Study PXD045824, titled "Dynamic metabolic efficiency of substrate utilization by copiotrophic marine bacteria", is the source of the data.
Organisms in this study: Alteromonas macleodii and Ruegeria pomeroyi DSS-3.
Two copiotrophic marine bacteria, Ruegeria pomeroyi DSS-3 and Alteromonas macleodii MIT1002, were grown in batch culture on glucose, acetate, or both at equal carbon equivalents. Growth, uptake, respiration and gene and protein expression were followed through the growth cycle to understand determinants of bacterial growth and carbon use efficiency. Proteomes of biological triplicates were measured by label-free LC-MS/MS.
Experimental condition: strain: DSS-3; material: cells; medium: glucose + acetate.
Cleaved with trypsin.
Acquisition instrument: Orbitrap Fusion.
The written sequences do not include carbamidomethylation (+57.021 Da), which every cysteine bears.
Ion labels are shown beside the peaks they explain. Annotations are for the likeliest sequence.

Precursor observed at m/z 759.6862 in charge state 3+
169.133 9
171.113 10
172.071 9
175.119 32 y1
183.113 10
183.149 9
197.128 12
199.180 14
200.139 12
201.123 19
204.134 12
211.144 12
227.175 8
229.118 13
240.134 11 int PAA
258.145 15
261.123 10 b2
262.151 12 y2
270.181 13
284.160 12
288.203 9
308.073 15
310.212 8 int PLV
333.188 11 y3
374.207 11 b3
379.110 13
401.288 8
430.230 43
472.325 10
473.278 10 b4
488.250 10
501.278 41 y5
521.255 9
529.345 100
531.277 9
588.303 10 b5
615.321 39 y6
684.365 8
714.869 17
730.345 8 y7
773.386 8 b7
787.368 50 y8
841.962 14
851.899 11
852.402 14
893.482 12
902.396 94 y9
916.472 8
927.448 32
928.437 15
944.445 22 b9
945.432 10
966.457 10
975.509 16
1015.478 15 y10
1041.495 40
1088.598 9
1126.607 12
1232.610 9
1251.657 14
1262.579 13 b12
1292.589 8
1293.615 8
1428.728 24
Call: YPLVDGQGNFGNIDGDNPAASR
Match confidence: 0.99
Not ruled out: nothing close
PTMs: none
Precursor mass error: -4.0 ppm
Share of listed intensity explained: 36%
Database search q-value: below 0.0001
Protein match: DNA topoisomerase 4 subunit A (parC, Q5LVH5)
Location: 110-131
Species: Ruegeria pomeroyi
Neutral mass: 2276.037 Da
Residues the ladder does not order: Y1-P2, G6-Q7, G8-N9, F10-N12, P18-A19